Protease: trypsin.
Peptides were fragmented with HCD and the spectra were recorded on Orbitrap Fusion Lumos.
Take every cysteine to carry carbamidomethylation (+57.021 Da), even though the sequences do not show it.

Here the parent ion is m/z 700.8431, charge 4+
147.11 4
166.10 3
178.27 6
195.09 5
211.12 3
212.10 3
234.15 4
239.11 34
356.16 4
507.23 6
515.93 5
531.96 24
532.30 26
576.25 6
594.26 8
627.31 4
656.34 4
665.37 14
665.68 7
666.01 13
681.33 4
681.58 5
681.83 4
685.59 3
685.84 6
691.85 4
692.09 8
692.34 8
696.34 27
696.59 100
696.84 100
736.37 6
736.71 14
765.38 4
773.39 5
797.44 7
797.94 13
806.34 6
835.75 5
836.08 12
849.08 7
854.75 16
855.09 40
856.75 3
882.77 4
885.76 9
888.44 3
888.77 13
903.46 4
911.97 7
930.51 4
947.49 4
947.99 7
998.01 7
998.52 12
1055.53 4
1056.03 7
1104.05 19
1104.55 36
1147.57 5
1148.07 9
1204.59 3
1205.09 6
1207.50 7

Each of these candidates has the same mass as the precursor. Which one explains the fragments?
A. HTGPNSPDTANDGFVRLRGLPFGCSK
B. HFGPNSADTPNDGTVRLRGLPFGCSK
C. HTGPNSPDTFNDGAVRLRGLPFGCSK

A

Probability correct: 99%
Peak identities: 147.11 is y1 +K, 234.15 is y2 +S, 797.44 is y14++, 531.96 is y14+++, 911.97 is y16++ +ND, 947.49 is y17++ +A, 998.01 is y18++ +T, 665.68 is y18+++, 1055.53 is y19++ +D, 1104.05 is y20++ +P, 736.37 is y20+++, 1147.57 is y21++ +S, 765.38 is y21+++, 1204.59 is y22++ +N, 835.75 is y23+++ +P, 854.75 is y24+++ +G, 888.44 is y25+++ +T, 239.11 is b2 +HT, 507.23 is b5 +GPN, 594.26 is b6 +S, 806.34 is b8 +PD, 1207.50 is b12, 903.46 is y16-NH3++, 576.25 is b6-H2O, 211.12 is a2, 696.34 is precursor-H2O++++, 696.59 is precursor-NH3++++, 212.10 is PN internal, 356.16 is GPNS internal, 532.30 is y14+++ 13C, 666.01 is y18+++ 13C, 696.84 is precursor-NH3++++ 13C, 736.71 is y20+++ 13C, 797.94 is y14++ 13C, 836.08 is y23+++ 13C, 855.09 is y24+++ 13C, 947.99 is y17++ 13C, 998.52 is y18++ 13C, 1056.03 is y19++ 13C, 1104.55 is y20++ 13C, 1148.07 is y21++ 13C, 1205.09 is y22++ 13C